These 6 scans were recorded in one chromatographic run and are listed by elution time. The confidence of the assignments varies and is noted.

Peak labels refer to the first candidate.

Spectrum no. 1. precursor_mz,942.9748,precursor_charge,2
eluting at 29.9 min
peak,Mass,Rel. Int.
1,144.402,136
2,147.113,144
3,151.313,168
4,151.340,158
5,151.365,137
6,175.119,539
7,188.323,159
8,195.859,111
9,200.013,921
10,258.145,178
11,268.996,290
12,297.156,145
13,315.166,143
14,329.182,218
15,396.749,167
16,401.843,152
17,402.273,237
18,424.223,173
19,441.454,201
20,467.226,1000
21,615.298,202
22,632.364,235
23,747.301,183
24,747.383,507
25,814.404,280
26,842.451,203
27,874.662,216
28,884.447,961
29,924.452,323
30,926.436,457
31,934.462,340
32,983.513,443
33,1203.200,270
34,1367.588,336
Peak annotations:
y1: 147.113
y4: 402.273
y6: 632.364
y7: 747.383
y8: 884.447
y9: 983.513
b2: 258.145
b3: 315.166
b3-H2O: 297.156
TQV internal: 329.182
Possible sequences:
  EKGLEDTQVHDTEAAIK isolated at M+1 - 99%

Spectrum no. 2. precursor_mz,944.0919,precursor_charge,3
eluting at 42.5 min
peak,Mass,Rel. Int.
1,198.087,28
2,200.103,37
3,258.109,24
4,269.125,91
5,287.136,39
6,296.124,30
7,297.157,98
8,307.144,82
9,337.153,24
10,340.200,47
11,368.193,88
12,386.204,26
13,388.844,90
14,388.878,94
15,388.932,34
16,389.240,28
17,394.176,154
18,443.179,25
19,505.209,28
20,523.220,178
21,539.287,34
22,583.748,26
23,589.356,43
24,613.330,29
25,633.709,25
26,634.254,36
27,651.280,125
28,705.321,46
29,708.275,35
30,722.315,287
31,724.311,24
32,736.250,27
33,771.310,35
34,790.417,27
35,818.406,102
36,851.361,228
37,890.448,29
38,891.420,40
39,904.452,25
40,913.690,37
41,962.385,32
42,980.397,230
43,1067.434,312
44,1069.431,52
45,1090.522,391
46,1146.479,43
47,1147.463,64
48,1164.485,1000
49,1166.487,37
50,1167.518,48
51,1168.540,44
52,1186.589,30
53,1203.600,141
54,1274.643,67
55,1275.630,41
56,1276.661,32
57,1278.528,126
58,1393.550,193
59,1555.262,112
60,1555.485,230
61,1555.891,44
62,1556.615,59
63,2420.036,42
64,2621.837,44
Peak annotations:
y2: 307.144
y3: 394.176
y4: 523.220
y5: 651.280
y6: 722.315
y7: 851.361
y8: 980.397
y9: 1067.434
y10: 1164.485
y11: 1278.528
y12: 1393.550
y13: 1556.615
b3: 200.103
b4: 287.136
b5: 386.204
b9: 904.452
b11: 1090.522
b12: 1203.600
b13: 1274.643
y4-H2O: 505.209
y5-NH3: 634.254
y8-H2O: 962.385
y10-H2O: 1146.479
y10-NH3: 1147.463
b4-H2O: 269.125
b5-H2O: 368.193
b23-NH3: 2420.036
QE internal: 258.109
PSEE internal: 443.179
Possible sequences:
  AGASVFEGK[+57.0215]GEIAYDNPSEEAQESC[+57.0215]K - 70%

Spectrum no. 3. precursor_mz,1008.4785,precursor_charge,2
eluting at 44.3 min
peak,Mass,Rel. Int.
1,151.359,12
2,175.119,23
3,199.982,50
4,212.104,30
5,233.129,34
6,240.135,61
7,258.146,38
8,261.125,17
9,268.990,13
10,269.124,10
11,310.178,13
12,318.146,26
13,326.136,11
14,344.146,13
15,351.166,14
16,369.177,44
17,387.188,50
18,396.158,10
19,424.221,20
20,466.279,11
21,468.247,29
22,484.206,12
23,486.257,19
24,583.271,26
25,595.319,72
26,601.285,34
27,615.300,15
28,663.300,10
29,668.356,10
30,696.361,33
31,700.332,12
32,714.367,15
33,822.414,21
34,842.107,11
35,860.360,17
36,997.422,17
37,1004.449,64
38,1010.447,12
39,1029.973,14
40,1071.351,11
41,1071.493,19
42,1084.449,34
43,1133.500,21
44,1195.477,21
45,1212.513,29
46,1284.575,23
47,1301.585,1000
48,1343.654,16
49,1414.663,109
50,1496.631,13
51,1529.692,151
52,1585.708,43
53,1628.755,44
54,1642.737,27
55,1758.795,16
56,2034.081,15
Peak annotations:
y1: 175.119
y3: 466.279
y4: 595.319
y7: 1004.449
y8: 1133.500
y10: 1301.585
y11: 1414.663
y12: 1529.692
y13: 1628.755
b2: 258.146
b3: 387.188
b4: 486.257
b5: 601.285
b6: 714.367
y10-NH3: 1284.575
b2-H2O: 240.135
b3-H2O: 369.177
b4-H2O: 468.247
b5-H2O: 583.271
b6-H2O: 696.361
EVD-H2O internal: 326.136
EVD internal: 344.146
Possible sequences:
  EKEVDIPAEYMDEYKR isolated at M+1 - 99%

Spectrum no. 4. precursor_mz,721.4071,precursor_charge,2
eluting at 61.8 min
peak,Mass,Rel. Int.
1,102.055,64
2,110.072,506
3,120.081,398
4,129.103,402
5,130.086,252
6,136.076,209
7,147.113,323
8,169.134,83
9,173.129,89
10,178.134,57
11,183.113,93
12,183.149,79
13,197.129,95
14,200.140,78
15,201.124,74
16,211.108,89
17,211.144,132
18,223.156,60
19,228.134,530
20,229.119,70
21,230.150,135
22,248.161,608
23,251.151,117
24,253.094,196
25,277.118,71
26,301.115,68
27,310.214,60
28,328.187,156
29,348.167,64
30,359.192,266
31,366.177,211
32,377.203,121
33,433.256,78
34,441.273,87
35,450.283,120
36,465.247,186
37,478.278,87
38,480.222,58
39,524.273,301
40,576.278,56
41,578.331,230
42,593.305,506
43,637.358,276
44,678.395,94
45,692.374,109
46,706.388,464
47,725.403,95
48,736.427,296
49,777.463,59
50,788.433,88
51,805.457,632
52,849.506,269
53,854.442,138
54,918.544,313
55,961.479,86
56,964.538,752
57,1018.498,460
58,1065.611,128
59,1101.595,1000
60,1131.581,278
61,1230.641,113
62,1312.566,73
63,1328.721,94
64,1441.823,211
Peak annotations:
y8: 961.479
y9: 1018.498
y10: 1131.581
y11: 1230.641
b2: 211.144
b3: 310.214
a2: 183.149
imm. E: 102.055
imm. F: 120.081
Possible sequences:
  LPVIGGLEFENPR isolated at M+1 - 40%

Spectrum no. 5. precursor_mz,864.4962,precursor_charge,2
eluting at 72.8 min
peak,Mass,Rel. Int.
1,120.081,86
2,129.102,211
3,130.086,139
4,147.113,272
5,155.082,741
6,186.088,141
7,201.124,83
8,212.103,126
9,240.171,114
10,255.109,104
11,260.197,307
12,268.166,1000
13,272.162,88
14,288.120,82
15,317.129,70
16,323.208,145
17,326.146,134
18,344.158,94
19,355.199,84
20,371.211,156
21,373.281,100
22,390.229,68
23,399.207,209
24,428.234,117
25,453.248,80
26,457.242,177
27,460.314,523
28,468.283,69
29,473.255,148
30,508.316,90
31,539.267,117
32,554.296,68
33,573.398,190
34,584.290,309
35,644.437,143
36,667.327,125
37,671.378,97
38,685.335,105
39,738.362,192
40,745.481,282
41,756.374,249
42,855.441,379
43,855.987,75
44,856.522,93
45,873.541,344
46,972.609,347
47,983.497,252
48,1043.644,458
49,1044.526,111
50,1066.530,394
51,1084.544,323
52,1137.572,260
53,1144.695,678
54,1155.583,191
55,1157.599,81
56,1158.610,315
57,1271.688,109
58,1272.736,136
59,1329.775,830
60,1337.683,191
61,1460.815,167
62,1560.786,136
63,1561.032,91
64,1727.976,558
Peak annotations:
y1: 147.113
y2: 260.197
y3: 373.281
y4: 460.314
y5: 573.398
y6: 644.437
y7: 745.481
y8: 873.541
y9: 972.609
y10: 1043.644
y11: 1144.695
y13: 1329.775
y14: 1460.815
b2: 155.082
b3: 268.166
b4: 399.207
b6: 584.290
b7: 685.335
b8: 756.374
b9: 855.441
b10: 983.497
b11: 1084.544
b12: 1155.583
y1-H2O: 129.102
y1-NH3: 130.086
y8-NH3: 856.522
b7-H2O: 667.327
b8-H2O: 738.362
b11-H2O: 1066.530
b12-H2O: 1137.572
b14-H2O: 1337.683
a3: 240.171
a4: 371.211
parent: 1727.976
GQ internal: 186.088
IS internal: 201.124
TAV internal: 272.162
MGQ internal: 317.129
Possible sequences:
  PGLMGQTAVQTAISILK - 99%

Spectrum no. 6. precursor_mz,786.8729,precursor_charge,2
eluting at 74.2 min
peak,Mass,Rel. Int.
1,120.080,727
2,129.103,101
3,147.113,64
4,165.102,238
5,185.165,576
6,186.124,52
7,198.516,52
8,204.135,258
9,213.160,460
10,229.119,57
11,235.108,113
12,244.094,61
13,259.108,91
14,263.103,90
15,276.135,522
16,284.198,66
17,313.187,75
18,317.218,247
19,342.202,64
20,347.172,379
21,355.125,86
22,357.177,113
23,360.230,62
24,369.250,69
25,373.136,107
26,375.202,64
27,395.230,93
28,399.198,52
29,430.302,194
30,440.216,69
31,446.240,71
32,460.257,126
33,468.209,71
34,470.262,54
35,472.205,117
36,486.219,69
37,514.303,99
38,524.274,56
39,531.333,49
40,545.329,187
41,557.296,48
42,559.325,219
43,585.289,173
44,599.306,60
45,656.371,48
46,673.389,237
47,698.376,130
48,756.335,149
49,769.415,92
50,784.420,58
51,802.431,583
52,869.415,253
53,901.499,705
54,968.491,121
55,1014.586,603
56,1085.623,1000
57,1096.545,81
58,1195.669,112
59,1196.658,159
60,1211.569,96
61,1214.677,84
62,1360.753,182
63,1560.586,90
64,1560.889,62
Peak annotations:
y6: 756.335
y7: 869.415
y8: 968.491
y9: 1096.545
y10: 1211.569
b2: 263.103
a2: 235.108
imm. F: 120.080
Possible sequences:
  N[+0.9840]FVDQVIYEGTMR - 80%

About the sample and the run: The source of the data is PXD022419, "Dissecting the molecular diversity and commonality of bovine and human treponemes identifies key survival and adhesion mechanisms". Experimental condition: organism: Treponema phagedenis; material: cell pellet. The digest was prepared with trypsin. The experiment used Q Exactive as its mass spectrometer.